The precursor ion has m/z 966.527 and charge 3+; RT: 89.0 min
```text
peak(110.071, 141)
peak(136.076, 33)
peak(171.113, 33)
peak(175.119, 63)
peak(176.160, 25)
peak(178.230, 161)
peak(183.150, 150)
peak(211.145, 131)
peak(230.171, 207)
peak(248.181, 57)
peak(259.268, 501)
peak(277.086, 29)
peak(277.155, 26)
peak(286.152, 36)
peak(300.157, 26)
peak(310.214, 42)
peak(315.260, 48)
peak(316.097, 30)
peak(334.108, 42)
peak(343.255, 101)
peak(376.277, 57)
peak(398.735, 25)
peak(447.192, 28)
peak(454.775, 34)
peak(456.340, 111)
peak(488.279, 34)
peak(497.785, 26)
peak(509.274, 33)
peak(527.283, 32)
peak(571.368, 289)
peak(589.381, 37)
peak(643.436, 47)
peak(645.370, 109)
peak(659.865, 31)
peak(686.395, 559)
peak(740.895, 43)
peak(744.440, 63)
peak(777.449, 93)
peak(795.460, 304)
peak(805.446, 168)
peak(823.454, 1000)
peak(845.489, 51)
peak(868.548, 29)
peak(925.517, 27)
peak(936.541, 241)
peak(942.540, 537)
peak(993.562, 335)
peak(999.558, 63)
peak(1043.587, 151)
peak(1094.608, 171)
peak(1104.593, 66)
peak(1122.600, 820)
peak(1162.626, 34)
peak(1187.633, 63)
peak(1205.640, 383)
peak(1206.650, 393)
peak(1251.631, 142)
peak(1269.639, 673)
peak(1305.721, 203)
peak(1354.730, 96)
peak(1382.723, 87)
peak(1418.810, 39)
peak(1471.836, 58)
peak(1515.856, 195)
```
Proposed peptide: (+229.16)-LLN(+0.98)DHLGEM(+15.99)LPIVYTPTVGTAIQR - 99%
Modifications: a TMT 6/10/11-plex tag on the N-terminus, deamidation on N3 and oxidation on M9
Formula: C127[13C]4H214N31[15N]O39S
Theoretical neutral mass: 2896.5571 Da
Cleavages seen: 19 of 23
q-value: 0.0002
Protein: NAD-dependent malic enzyme 3 (malS, O34389)
Location: 92-115
Order not shown by the fragments: G19-Q23
Assignments:
```text
peak(110.071, 141) Imm-H
peak(136.076, 33) Imm-Y
peak(171.113, 33) int. LG
peak(175.119, 63) y1
peak(176.160, 25) none
peak(178.230, 161) none
peak(183.150, 150) int. LP-CO
peak(211.145, 131) int. LP
peak(230.171, 207) tag ion
peak(248.181, 57) none
peak(259.268, 501) none
peak(277.086, 29) int. EM(+15.99)
peak(277.155, 26) none
peak(286.152, 36) y2-NH3
peak(300.157, 26) int. LGE
peak(310.214, 42) int. PIV
peak(315.260, 48) a1
peak(316.097, 30) int. GEM(+15.99)-H2O
peak(334.108, 42) int. GEM(+15.99)
peak(343.255, 101) b1
peak(376.277, 57) none
peak(398.735, 25) none
peak(447.192, 28) int. LGEM(+15.99)
peak(454.775, 34) none
peak(456.340, 111) b2
peak(488.279, 34) b7-H2O^2+
peak(497.785, 26) none
peak(509.274, 33) none
peak(527.283, 32) int. PTVGTA
peak(571.368, 289) b3
peak(589.381, 37) none
peak(643.436, 47) none
peak(645.370, 109) y6
peak(659.865, 31) none
peak(686.395, 559) b4
peak(740.895, 43) none
peak(744.440, 63) y7
peak(777.449, 93) none
peak(795.460, 304) a5
peak(805.446, 168) b5-H2O
peak(823.454, 1000) b5
peak(845.489, 51) y8
peak(868.548, 29) none
peak(925.517, 27) y9-NH3
peak(936.541, 241) b6
peak(942.540, 537) y9
peak(993.562, 335) b7
peak(999.558, 63) none
peak(1043.587, 151) y10
peak(1094.608, 171) a8
peak(1104.593, 66) b8-H2O
peak(1122.600, 820) b8
peak(1162.626, 34) none
peak(1187.633, 63) none
peak(1205.640, 383) b9-CH4SO
peak(1206.650, 393) y11
peak(1251.631, 142) b9-H2O
peak(1269.639, 673) b9
peak(1305.721, 203) y12
peak(1354.730, 96) a10
peak(1382.723, 87) b10
peak(1418.810, 39) y13
peak(1471.836, 58) none
peak(1515.856, 195) y14
```

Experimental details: The biological source of the sample is Bacillus subtilis PY79. The sample: strain: PY79; material: mature spores; extract: high pH reversed-phase peptide fraction; fraction: 4. Digest: trypsin. Instrument for these spectra: Orbitrap Fusion.